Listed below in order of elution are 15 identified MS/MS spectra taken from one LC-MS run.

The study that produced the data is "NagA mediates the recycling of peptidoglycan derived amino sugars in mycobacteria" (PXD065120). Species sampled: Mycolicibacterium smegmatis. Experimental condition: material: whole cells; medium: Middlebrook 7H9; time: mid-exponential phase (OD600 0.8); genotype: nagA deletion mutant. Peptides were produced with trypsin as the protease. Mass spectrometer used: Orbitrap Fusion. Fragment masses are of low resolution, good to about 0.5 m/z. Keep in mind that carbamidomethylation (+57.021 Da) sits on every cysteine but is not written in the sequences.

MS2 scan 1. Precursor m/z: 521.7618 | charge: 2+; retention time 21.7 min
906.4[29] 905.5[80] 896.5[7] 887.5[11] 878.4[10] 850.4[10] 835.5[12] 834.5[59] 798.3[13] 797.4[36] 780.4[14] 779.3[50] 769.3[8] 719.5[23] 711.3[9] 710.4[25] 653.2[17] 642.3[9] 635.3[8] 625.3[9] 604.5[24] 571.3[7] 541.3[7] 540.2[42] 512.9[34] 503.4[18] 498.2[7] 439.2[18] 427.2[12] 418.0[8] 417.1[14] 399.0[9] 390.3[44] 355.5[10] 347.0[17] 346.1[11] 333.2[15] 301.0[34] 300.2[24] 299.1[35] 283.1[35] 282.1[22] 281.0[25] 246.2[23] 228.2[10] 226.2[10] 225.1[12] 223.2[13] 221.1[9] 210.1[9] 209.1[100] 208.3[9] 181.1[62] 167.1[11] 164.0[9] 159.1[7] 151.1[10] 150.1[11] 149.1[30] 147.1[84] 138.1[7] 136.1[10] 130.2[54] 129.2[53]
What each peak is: 129.2 (y1-H2O+) | 130.2 (y1-NH3+) | 147.1 (y1+) | 181.1 (a2+) | 209.1 (b2+) | 228.2 (y2-H2O+) | 246.2 (y2+) | 333.2 (y3+) | 390.3 (y4+) | 439.2 (b4+) | 503.4 (y5+) | 512.9 (precursor-H2O++) | 540.2 (b5+) | 541.3 (b5+ isotope) | 604.5 (y6+) | 625.3 (a6+) | 635.3 (b6-H2O+) | 653.2 (b6+) | 710.4 (b7+) | 711.3 (b7+ isotope) | 719.5 (y7+) | 779.3 (b8-H2O+) | 780.4 (b8-H2O+ isotope) | 797.4 (b8+) | 798.3 (b8+ isotope) | 834.5 (y8+) | 835.5 (y8+ isotope) | 878.4 (b9-H2O+) | 887.5 (y9-H2O+) | 896.5 (b9+) | 905.5 (y9+) | 906.4 (y9+ isotope)
Proposed sequence: HADDTLGSVK
Confidence in the match: firm
Other possibilities: none
PTMs: none
Explained intensity: 69%
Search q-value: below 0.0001
Taxon: Mycolicibacterium smegmatis

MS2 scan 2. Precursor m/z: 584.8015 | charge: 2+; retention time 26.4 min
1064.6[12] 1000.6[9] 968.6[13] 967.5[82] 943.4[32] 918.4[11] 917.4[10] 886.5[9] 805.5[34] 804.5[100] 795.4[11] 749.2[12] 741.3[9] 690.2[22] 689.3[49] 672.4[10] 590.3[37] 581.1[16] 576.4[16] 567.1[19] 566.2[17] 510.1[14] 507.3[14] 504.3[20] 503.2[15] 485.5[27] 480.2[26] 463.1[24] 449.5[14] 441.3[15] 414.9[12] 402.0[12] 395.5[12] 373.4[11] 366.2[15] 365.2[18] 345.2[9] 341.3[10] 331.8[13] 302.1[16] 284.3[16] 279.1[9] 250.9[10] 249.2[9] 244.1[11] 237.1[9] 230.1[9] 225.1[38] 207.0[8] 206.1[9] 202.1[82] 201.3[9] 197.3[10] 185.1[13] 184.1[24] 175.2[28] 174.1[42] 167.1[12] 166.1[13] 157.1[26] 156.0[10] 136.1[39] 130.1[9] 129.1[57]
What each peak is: 136.1 (immonium Y) | 157.1 (y1-H2O+) | 174.1 (a2+) | 175.2 (y1+) | 184.1 (b2-H2O+) | 202.1 (b2+) | 345.2 (y6++) | 365.2 (b3+) | 463.1 (b4-NH3+) | 480.2 (b4+) | 590.3 (y5+) | 689.3 (y6+) | 690.2 (y6+ isotope) | 804.5 (y7+) | 805.5 (y7+ isotope) | 967.5 (y8+) | 968.6 (y8+ isotope)
Proposed sequence: NSYDVSSLKR
Confidence in the match: firm
Other possibilities: none
PTMs: none
Explained intensity: 49%
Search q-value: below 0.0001
Taxon: Mycolicibacterium smegmatis

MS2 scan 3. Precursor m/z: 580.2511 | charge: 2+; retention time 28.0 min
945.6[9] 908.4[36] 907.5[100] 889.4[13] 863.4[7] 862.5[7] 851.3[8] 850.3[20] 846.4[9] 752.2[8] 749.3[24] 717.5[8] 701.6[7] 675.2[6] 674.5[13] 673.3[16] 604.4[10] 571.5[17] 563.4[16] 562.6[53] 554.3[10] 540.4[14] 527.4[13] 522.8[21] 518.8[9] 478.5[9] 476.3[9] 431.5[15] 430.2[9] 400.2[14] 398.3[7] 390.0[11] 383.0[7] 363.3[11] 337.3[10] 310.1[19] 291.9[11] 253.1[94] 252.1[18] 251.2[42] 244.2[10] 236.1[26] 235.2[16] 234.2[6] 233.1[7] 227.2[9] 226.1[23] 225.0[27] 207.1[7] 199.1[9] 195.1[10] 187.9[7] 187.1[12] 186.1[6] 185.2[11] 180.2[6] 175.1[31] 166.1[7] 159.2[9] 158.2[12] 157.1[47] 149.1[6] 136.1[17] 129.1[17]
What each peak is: 157.1 (y1-H2O+) | 175.1 (y1+) | 225.0 (a2+) | 235.2 (b2-H2O+) | 253.1 (b2+) | 310.1 (b3+) | 522.8 (y8++) | 571.5 (precursor-H2O++) | 749.3 (y5+) | 850.3 (y6+) | 851.3 (y6+ isotope) | 889.4 (y7-H2O+) | 907.5 (y7+) | 908.4 (y7+ isotope)
Proposed sequence: DHGTWEQMR
Confidence in the match: firm
Other possibilities: none
PTMs: none
Explained intensity: 44%
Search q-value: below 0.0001

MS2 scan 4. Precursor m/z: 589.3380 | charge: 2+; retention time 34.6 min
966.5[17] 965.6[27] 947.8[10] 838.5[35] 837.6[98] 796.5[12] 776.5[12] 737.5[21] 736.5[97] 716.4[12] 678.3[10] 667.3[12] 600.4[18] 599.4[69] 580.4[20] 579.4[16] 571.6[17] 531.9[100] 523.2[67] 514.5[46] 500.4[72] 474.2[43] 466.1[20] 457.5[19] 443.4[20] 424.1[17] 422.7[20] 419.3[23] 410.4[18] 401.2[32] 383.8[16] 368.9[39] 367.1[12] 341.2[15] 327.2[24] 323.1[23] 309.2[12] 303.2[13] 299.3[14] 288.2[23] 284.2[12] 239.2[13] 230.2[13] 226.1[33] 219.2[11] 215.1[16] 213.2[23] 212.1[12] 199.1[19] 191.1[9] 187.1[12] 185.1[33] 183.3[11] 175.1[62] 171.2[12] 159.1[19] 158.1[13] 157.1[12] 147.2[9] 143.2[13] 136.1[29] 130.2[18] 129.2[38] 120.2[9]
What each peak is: 157.1 (y1-H2O+) | 158.1 (y1-NH3+) | 175.1 (y1+) | 185.1 (a2+) | 213.2 (b2+) | 288.2 (y2+) | 323.1 (b3-H2O+) | 341.2 (b3+) | 368.9 (y6++) | 401.2 (y3+) | 419.3 (y7++) | 500.4 (y4+) | 531.9 (y9++) | 579.4 (b5+) | 580.4 (precursor-H2O++) | 599.4 (y5+) | 600.4 (y5+ isotope) | 678.3 (b6+) | 736.5 (y6+) | 737.5 (y6+ isotope) | 837.6 (y7+) | 838.5 (y7+ isotope) | 965.6 (y8+) | 966.5 (y8+ isotope)
Proposed sequence: DPQTHVVILR
Confidence in the match: firm
Other possibilities: none
PTMs: none
Explained intensity: 55%
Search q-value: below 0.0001
Taxon: Mycolicibacterium smegmatis

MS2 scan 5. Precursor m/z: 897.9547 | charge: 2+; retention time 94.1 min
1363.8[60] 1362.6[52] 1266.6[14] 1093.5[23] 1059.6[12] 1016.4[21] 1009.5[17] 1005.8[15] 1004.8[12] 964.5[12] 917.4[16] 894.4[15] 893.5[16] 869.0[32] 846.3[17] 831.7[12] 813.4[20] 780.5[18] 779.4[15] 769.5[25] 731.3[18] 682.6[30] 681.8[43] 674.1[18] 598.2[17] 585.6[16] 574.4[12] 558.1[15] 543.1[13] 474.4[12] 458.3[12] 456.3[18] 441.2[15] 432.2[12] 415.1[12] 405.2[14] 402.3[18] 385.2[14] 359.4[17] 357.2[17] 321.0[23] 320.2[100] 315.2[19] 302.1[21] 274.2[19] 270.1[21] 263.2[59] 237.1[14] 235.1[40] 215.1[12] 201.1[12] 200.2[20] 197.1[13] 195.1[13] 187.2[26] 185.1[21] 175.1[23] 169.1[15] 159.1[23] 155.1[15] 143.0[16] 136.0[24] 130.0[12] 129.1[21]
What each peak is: 136.0 (immonium Y) | 175.1 (y1+) | 235.1 (a2+) | 263.2 (b2+) | 270.1 (y2-H2O+) | 302.1 (b3-H2O+) | 320.2 (b3+) | 405.2 (a4+) | 415.1 (b4-H2O+) | 474.4 (y4+) | 681.8 (y13++) | 779.4 (y7+) | 893.5 (y8+) | 1016.4 (b10+) | 1093.5 (y10+) | 1362.6 (y13+)
Proposed sequence: VYGLPGDSLNGFTDAIR
Confidence in the match: firm
Other possibilities: none
PTMs: none
Explained intensity: 37%
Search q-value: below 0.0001
Taxon: Mycolicibacterium smegmatis

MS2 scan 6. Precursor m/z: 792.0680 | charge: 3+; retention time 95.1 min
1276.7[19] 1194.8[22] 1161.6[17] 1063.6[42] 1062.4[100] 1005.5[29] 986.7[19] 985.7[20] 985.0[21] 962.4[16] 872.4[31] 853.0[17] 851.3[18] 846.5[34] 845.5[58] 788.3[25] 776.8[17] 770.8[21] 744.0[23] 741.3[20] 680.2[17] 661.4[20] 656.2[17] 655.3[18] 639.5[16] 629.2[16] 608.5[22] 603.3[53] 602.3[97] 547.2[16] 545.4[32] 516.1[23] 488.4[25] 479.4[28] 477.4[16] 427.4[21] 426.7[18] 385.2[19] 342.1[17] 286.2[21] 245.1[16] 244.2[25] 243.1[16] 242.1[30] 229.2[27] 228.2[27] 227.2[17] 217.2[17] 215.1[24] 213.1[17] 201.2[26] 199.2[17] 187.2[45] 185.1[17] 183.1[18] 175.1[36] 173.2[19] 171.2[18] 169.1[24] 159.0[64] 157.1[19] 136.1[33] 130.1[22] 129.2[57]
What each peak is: 157.1 (y1-H2O+) | 159.0 (immonium W) | 175.1 (y1+) | 201.2 (a2+) | 229.2 (b2+) | 286.2 (y2-H2O+) | 342.1 (b3+) | 488.4 (y4+) | 545.4 (y5+) | 602.3 (y6+) | 788.3 (y7+) | 845.5 (y8+) | 846.5 (y8+ isotope) | 872.4 (b8+) | 985.7 (b9+) | 1005.5 (y9+) | 1062.4 (y10+) | 1063.6 (y10+ isotope) | 1161.6 (y11+) | 1276.7 (y12+)
Proposed sequence: LDLKPGM(+15.99)TLLDVGCGWGGALER
Confidence in the match: firm
Other possibilities: none
PTMs: oxidation on M7
Explained intensity: 43%
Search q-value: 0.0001
Taxon: Mycolicibacterium smegmatis

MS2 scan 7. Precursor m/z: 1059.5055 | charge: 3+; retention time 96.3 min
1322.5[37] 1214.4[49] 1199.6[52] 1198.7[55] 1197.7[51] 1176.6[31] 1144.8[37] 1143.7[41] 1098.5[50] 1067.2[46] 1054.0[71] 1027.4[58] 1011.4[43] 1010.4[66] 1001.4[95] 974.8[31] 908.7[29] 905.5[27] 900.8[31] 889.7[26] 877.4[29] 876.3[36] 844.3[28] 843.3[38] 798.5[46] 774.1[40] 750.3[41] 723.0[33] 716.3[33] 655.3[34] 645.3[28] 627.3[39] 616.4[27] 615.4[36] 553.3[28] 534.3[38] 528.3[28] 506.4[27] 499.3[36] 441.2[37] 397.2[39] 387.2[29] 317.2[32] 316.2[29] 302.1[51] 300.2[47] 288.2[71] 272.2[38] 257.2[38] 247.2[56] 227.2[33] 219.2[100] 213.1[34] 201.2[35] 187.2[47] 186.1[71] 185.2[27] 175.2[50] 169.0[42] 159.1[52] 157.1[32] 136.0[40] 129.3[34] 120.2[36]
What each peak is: 120.2 (immonium F) | 136.0 (immonium Y) | 157.1 (y1-H2O+) | 175.2 (y1+) | 219.2 (a2+) | 247.2 (b2+) | 288.2 (y2+) | 316.2 (b3-H2O+) | 528.3 (y16+++) | 798.5 (y8+) | 1010.4 (y10+) | 1011.4 (y10+ isotope) | 1143.7 (y23++) | 1198.7 (y12+) | 1199.6 (y12+ isotope)
Proposed sequence: FVSVDLTEPSDYAAVGDVLTSPDGGSGHDIR
Confidence in the match: good
Other possibilities: none
PTMs: none
Explained intensity: 28%
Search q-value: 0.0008
Taxon: Mycolicibacterium smegmatis

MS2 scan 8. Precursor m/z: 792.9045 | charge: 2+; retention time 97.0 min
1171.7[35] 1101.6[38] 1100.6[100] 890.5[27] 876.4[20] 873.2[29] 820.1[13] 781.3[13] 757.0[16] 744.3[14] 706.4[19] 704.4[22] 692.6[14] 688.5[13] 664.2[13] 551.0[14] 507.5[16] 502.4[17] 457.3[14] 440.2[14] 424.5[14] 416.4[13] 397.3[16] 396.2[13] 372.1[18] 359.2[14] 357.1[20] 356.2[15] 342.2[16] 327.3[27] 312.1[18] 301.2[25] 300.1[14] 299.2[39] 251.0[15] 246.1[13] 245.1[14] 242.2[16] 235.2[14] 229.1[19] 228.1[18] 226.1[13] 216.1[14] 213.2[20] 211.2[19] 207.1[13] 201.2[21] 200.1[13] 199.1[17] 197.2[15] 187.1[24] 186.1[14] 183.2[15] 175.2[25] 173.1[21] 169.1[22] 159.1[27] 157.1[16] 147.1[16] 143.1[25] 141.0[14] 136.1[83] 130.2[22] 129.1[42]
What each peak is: 129.1 (b2+) | 159.1 (immonium W) | 175.2 (y1+) | 186.1 (b3+) | 301.2 (b4+) | 396.2 (b5-H2O+) | 457.3 (a6+) | 502.4 (y4+ or y8++) | 551.0 (y9++) | 704.4 (y6+) | 890.5 (y7+) | 1100.6 (y9+) | 1101.6 (y9+ isotope) | 1171.7 (y10+)
Proposed sequence: GAGDLAPLWSDDVLR
Confidence in the match: firm
Other possibilities: none
PTMs: none
Explained intensity: 31%
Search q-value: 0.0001
Taxon: Mycolicibacterium smegmatis

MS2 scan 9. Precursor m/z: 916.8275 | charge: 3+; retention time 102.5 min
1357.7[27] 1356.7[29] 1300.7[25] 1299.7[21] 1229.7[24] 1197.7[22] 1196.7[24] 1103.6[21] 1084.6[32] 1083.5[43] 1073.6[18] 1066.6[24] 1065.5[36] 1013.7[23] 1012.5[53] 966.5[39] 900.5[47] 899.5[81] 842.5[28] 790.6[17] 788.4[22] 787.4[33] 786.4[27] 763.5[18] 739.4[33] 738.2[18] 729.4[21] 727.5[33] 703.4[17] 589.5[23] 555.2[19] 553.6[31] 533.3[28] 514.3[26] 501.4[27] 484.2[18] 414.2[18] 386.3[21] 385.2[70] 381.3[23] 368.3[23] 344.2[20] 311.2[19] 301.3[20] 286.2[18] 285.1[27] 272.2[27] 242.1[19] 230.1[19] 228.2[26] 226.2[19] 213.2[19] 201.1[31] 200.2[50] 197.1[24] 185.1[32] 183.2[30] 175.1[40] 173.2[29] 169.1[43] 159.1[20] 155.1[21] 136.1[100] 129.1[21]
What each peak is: 129.1 (a1+) | 136.1 (immonium Y) | 175.1 (y1+) | 185.1 (b3++) | 272.2 (b2+) | 368.3 (y3-NH3+) | 385.2 (y3+) | 386.3 (y3+ isotope) | 514.3 (y4+) | 533.3 (b10++) | 727.5 (y6+ or b14++) | 739.4 (b7+) | 842.5 (y7+) | 899.5 (y8+) | 900.5 (y8+ isotope) | 966.5 (b9+) | 1012.5 (y9+) | 1013.7 (y9+ isotope) | 1065.5 (b10+) | 1066.6 (b10+ isotope) | 1083.5 (y10+) | 1084.6 (y10+ isotope) | 1196.7 (y11+) | 1197.7 (y11+ isotope) | 1299.7 (b12+) | 1356.7 (b13+) | 1357.7 (b13+ isotope)
Proposed sequence: RDPALGELNVYAGPVLAIGDNVEPLR
Confidence in the match: firm
Other possibilities: none
PTMs: none
Explained intensity: 53%
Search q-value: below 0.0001
Taxon: Mycolicibacterium smegmatis

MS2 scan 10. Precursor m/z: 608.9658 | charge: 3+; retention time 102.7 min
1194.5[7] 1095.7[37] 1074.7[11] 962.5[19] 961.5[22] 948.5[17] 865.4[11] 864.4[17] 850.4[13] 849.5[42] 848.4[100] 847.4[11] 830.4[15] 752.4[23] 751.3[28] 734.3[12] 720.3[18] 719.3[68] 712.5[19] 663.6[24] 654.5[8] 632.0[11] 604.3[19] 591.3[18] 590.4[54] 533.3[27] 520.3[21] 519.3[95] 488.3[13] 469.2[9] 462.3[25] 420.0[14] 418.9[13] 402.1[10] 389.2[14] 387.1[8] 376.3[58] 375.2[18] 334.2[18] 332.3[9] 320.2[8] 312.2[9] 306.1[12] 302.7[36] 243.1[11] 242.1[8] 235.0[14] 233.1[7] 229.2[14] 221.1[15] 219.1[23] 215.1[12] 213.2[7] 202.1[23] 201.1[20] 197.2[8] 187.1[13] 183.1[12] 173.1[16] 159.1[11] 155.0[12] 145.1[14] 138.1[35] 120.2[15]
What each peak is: 201.1 (b2-H2O+) | 219.1 (b2+) | 302.7 (b6++) | 306.1 (b3+) | 375.2 (y3+) | 376.3 (b7++) | 402.1 (b4-H2O+) | 462.3 (y4+) | 519.3 (y5+) | 520.3 (y5+ isotope) | 533.3 (b5+) | 590.4 (y6+) | 591.3 (y6+ isotope) | 604.3 (b6+) | 719.3 (y7+) | 720.3 (y7+ isotope) | 734.3 (b7-NH3+) | 751.3 (b7+) | 830.4 (y8-H2O+) | 848.4 (y8+) | 849.5 (y8+ isotope) | 864.4 (b8+) | 865.4 (b8+ isotope) | 961.5 (y9+) | 1074.7 (y10+)
Proposed sequence: AM(+15.99)SNIAM(+15.99)LLEEAGSSLR
Confidence in the match: firm
Other possibilities: none
PTMs: oxidation on M2 and oxidation on M7
Explained intensity: 59%
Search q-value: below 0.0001

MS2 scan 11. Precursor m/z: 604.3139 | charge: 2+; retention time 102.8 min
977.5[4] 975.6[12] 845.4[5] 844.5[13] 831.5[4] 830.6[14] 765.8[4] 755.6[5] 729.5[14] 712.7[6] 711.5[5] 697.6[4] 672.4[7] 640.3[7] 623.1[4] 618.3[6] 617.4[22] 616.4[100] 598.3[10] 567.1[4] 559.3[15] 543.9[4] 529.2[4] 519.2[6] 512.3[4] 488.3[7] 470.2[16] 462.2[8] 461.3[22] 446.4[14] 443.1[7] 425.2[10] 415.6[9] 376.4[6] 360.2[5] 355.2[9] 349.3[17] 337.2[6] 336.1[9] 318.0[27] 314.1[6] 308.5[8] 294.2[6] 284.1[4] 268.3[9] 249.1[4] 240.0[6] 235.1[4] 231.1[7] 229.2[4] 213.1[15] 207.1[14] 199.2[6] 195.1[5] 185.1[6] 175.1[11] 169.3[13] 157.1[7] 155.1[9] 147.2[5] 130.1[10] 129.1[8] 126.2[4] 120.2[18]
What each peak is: 120.2 (immonium F) | 129.1 (y1-H2O+) | 130.1 (y1-NH3+) | 147.2 (y1+) | 213.1 (b2-H2O+) | 231.1 (b2+) | 349.3 (y3+) | 360.2 (b3-H2O+) | 461.3 (b4-H2O+) | 598.3 (y6-H2O+) | 616.4 (y6+) | 617.4 (y6+ isotope) | 711.5 (y7-H2O+) | 729.5 (y7+) | 830.6 (y8+) | 977.5 (y9+)
Proposed sequence: (+42.01)-TSFTIPGLSDK
Confidence in the match: firm
Other possibilities: none
PTMs: acetylation on the N-terminus
Explained intensity: 43%
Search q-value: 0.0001
Taxon: Mycolicibacterium smegmatis

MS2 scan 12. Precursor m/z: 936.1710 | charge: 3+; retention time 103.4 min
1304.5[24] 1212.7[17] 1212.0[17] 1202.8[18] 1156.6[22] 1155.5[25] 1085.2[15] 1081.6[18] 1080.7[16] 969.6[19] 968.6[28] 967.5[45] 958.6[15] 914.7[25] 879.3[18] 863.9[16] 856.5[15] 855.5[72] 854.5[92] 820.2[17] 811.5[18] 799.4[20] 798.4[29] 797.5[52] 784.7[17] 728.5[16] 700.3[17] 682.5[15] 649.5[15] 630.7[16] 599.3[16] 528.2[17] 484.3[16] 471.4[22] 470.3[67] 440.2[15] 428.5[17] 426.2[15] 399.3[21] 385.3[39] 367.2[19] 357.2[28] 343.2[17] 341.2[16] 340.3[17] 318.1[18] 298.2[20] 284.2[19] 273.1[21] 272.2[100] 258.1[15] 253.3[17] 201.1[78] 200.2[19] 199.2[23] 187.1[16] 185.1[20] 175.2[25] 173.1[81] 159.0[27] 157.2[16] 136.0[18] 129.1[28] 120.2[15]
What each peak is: 120.2 (immonium F) | 173.1 (a2+) | 175.2 (y1+) | 187.1 (y3++) | 201.1 (b2+) | 272.2 (y2+ or b3+) | 357.2 (a4+) | 367.2 (b4-H2O+) | 385.3 (b4+) | 399.3 (y7++) | 470.3 (y4+) | 471.4 (y4+ isotope) | 484.3 (y9++) | 599.3 (y5+) | 700.3 (y6+) | 797.5 (y7+) | 798.4 (y7+ isotope) | 854.5 (y8+) | 863.9 (b17++) | 967.5 (y9+) | 968.6 (y9+ isotope) | 1080.7 (y10+) | 1202.8 (y23-H2O++)
Proposed sequence: TVALIGDLTFVHDSSGLLIGPTEPTPR
Confidence in the match: firm
Other possibilities: none
PTMs: none
Explained intensity: 51%
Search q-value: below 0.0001
Taxon: Mycolicibacterium smegmatis

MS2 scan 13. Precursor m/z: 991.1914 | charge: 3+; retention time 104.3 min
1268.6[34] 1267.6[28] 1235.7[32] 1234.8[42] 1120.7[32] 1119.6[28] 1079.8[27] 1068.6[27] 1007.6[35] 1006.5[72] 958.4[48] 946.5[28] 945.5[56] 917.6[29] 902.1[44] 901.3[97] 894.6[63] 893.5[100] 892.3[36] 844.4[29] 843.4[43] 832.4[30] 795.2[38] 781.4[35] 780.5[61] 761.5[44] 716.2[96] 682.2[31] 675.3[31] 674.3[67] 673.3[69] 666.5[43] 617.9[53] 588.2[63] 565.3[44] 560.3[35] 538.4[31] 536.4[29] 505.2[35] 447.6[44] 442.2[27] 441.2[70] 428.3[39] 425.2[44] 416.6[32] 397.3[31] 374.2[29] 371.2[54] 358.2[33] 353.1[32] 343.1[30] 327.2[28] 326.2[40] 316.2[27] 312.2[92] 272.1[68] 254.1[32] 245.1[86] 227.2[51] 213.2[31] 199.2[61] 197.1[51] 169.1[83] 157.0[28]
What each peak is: 157.0 (y1-H2O+) | 199.2 (a2+) | 227.2 (b2+) | 254.1 (y2-H2O+) | 272.1 (y2+) | 371.2 (y3+) | 428.3 (y4+) | 565.3 (y5+) | 666.5 (y6+) | 716.2 (y13++) | 780.5 (y7+) | 781.4 (y7+ isotope) | 795.2 (y15++) | 893.5 (y8+) | 894.6 (y8+ isotope) | 901.3 (y17++) | 1006.5 (y9+) | 1007.6 (y9+ isotope) | 1079.8 (y20++) | 1119.6 (y10+) | 1234.8 (y11+) | 1235.7 (y11+ isotope) | 1268.6 (b11+)
Proposed sequence: ILPVEDM(+15.99)PFLPDGTPVDIILNTHGVPR
Confidence in the match: firm
Other possibilities: none
PTMs: oxidation on M7
Explained intensity: 41%
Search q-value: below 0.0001
Taxon: Mycolicibacterium smegmatis

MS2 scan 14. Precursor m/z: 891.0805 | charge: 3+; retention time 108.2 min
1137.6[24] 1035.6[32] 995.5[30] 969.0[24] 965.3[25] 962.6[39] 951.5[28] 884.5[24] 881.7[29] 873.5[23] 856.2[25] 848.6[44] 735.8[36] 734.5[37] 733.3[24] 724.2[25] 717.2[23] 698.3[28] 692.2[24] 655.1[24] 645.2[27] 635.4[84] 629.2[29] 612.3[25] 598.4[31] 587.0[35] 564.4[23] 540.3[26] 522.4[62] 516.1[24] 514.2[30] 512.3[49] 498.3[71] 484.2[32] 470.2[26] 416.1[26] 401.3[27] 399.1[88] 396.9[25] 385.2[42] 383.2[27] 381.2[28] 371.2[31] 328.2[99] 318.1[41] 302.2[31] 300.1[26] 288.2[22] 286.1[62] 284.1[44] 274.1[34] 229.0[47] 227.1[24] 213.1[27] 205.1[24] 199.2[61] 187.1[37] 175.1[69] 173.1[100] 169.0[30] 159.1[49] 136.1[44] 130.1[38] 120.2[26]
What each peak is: 120.2 (immonium F) | 136.1 (immonium Y) | 159.1 (immonium W) | 175.1 (y1+) | 286.1 (b3-H2O+) | 288.2 (y2+) | 383.2 (b4-H2O+) | 401.3 (b4+) | 512.3 (b5-H2O+ or b9++) | 522.4 (y4+) | 635.4 (y5+) | 734.5 (y6+) | 848.6 (y7+) | 962.6 (y8+)
Proposed sequence: DTSPEGYSWIDANDSANNVLSFLR
Confidence in the match: good
Other possibilities: none
PTMs: none
Explained intensity: 27%
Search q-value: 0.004
Taxon: Mycolicibacterium smegmatis

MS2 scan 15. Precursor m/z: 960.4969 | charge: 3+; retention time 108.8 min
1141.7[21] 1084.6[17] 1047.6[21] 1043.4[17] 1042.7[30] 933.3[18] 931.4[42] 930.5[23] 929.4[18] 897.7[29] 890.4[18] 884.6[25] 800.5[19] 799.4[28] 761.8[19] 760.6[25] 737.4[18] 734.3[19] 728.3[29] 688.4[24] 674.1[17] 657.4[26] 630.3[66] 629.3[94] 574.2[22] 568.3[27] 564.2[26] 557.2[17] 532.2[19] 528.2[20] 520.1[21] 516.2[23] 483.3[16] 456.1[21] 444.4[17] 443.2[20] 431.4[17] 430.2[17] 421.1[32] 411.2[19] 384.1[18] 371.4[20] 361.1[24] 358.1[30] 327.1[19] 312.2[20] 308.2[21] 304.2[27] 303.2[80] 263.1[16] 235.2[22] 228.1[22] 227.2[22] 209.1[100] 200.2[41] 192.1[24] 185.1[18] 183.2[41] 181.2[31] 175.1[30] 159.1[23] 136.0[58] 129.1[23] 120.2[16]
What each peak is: 120.2 (immonium F) | 136.0 (immonium Y) | 175.1 (y1+) | 200.2 (a2+) | 228.1 (b2+) | 303.2 (y2+) | 308.2 (b3-NH3+) | 532.2 (y5+) | 568.3 (b5-NH3+) | 629.3 (y6+) | 728.3 (y7+) | 799.4 (y8+) | 884.6 (b8+) | 930.5 (y9+) | 1047.6 (b9+)
Proposed sequence: QVPIFIADYVLAGYGTGAIMAVPGGDQR
Confidence in the match: good
Other possibilities: none
PTMs: none
Explained intensity: 31%
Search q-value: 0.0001
Taxon: Mycolicibacterium smegmatis